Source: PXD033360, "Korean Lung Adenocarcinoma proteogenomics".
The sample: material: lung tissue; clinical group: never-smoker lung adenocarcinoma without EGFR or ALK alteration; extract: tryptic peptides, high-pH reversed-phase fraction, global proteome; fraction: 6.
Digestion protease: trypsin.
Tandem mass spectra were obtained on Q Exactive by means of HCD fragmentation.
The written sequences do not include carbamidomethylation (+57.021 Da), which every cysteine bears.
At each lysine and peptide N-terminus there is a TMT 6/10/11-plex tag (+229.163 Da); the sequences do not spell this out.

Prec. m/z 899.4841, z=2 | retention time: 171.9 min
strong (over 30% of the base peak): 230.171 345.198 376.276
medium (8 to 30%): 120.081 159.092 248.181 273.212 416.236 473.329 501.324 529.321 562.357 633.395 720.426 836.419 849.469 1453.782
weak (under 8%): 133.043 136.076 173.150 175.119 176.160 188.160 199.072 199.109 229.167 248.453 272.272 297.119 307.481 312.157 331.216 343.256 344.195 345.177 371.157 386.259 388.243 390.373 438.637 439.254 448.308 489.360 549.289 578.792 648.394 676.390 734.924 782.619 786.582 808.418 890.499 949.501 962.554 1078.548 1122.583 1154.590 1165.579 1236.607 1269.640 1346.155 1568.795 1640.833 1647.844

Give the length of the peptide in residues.
Peptide length = 11 residues.

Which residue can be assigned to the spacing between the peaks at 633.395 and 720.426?
The residue mass of serine (S) is 87.032, which matches the gap of 87.031.

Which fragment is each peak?
120.081 = immonium F, 133.043 = immonium C(cam), 159.092 = immonium W, 230.171 = tag ion, 345.198 = b1, 376.276 = y1, 388.243 = a2, 416.236 = b2, 501.324 = a3, 529.321 = b3, 562.357 = y2, 633.395 = y3, 648.394 = a4, 676.390 = b4, 720.426 = y4, 836.419 = b5, 849.469 = y5, 949.501 = b6, 962.554 = y6, 1078.548 = b7, 1122.583 = y7, 1165.579 = b8, 1236.607 = b9, 1453.782 = y10

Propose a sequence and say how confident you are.
N[Deamidated]ALFCLESAWK
Confidence: 0.99

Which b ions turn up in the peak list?
b1, b2, b3, b4, b5, b6, b7, b8 and b9.

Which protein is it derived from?
Alpha-2-macroglobulin (A2M, P01023), residues 1123 to 1133.

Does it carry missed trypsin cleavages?
No missed cleavages.